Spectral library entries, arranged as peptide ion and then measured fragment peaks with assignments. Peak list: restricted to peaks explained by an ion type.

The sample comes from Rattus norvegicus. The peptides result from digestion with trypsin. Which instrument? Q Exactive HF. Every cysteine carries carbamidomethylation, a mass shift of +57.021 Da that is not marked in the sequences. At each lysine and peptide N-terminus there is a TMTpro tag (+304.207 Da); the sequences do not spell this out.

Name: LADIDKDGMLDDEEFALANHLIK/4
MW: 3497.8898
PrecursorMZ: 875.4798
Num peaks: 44
110.071 52 H immonium
120.081 30 F immonium
251.150 7 HL internal
252.109 7 NH internal
305.214 10 whole tag
418.298 14 b1
451.320 59 y1
489.336 6 b2
564.404 95 y2
604.363 25 b3
677.489 64 y3
814.547 43 y4
911.564 6 y5-NH3
928.590 27 y5
999.628 24 y6
1112.711 14 y7
1183.749 9 y8
1264.776 15 b6
1330.817 6 y9
1379.804 49 b7
1436.825 25 b8
1539.868 6 a9
1567.866 56 b9
1662.938 21 b10-H2O
1680.950 37 b10
1795.976 36 b11
1911.004 40 b12
2040.047 33 b13
2120.104 10 y16
2141.097 9 a14
2151.078 6 b14-H2O
2169.089 100 b14
2288.159 8 a15
2316.157 46 b15
2369.183 6 b16-H2O
2387.194 76 b16
2500.280 25 b17
2571.317 19 b18
2685.358 21 b19
2794.420 13 a20
2822.416 26 b20
2917.479 6 b21-H2O
2935.500 14 b21
3048.586 9 b22
Est. probability: 99%

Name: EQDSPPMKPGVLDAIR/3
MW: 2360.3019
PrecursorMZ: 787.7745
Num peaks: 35
175.119 9 y1
305.214 4 whole tag
359.240 18 y3
406.262 2 a1
434.256 7 b1
474.267 2 y4
562.316 3 b2
587.351 2 y5
677.342 23 b3
736.379 2 a4
743.441 2 y7
746.363 4 b4-H2O
758.455 3 PPMK internal
764.374 16 b4
823.468 2 y8-NH3
840.493 38 y8
861.426 1 b5
1085.585 1 b15-NH3^2+
1089.517 2 b7
1272.796 6 y9
1403.839 3 y10
1493.829 3 a8
1500.890 15 y11
1521.822 17 b8
1580.917 2 y12-NH3
1597.942 35 y12
1684.972 26 y13
1774.963 1 b11
1799.999 4 y14
1911.035 2 y15-NH3
1928.058 4 y15
2003.077 7 b13
2057.104 3 b14-NH3
2074.112 3 b14
2361.308 100 precursor
Est. probability: 99%

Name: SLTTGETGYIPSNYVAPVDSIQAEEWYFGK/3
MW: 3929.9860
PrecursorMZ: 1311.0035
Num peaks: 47
136.076 13 Y immonium
281.124 4 PSN-H2O internal
299.135 10 PSN internal
305.214 2 whole tag
312.155 8 PVD internal
392.246 4 b1
399.187 6 PVDS internal
445.173 3 EEW internal
451.320 9 y1
462.199 18 PSNY internal
505.331 6 b2
508.341 30 y2
561.267 8 PSNYV internal
606.378 9 b3
632.304 10 PSNYVA internal
640.331 5 PVDSIQ internal
655.410 35 y3
707.426 9 b4
764.447 6 b5
818.473 34 y4
893.491 20 b6
976.527 5 b7-H2O
994.538 14 b7
1004.553 24 y5
1033.548 15 b8-H2O
1051.559 33 b8
1133.596 15 y6
1186.628 19 a9
1196.611 5 b9-H2O
1214.623 79 b9
1244.628 2 y7-H2O
1262.639 14 y7
1299.712 9 a10
1327.707 100 b10
1333.676 16 y8
1444.712 4 y9-NH3
1461.734 12 y9
1574.820 2 y10
1625.833 3 b13
1661.850 4 y11
1776.875 3 y12
1788.896 11 b14
1887.965 4 b15
1954.983 3 y14-H2O
1959.004 3 b16
1972.998 12 y14
2044.038 5 y15
Est. probability: 99%

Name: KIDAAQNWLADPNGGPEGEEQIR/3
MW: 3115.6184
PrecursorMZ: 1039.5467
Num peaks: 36
159.092 2 W immonium
175.119 4 y1
305.215 3 whole tag
416.262 2 y3
545.304 3 y4
731.369 11 y6
737.517 5 b1
957.464 9 y8
965.628 17 b3
1014.484 6 y9
1036.664 4 b4
1071.507 11 y10
1079.709 2 a5
1107.703 11 b5
1168.525 2 y11-NH3
1185.550 5 y11
1207.766 3 a6
1235.761 19 b6
1264.591 2 y12-H2O
1265.578 8 y12-NH3
1282.603 100 y12
1321.809 5 a7
1332.780 2 b7-NH3
1349.803 50 b7
1380.608 2 y13-NH3
1397.630 13 y13
1468.667 17 y14
1507.888 24 a8
1535.883 33 b8
1581.751 8 y15
1631.943 4 b9-NH3
1648.967 17 b9
1720.004 8 b10
1767.832 2 y16
1818.006 6 b11-NH3
1835.031 25 b11
Est. probability: 99%

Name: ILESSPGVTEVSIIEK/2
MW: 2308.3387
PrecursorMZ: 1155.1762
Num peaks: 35
305.215 13 whole tag
390.304 10 a1
418.299 27 b1
451.320 27 y1
531.383 15 b2
580.363 17 y2
583.309 3 PGVTEV internal
660.426 21 b3
693.449 20 y3
747.458 17 b4
806.491 3 a5
816.479 11 b5-H2O
834.490 34 b5
893.565 20 y5
988.565 6 b7
992.631 8 y6
1059.639 4 a8
1087.633 15 b8
1121.676 8 y7
1188.684 6 b9
1222.723 12 y8
1299.716 4 b10-H2O
1317.729 13 b10
1416.793 10 b11
1475.866 26 y11
1485.814 4 b12-H2O
1503.826 7 b12
1562.898 6 y12
1598.900 4 b13-H2O
1616.910 4 b13
1649.929 7 y13
1729.997 4 b14
1859.028 6 b15
1892.058 6 y15
2309.346 100 precursor
Est. probability: 99%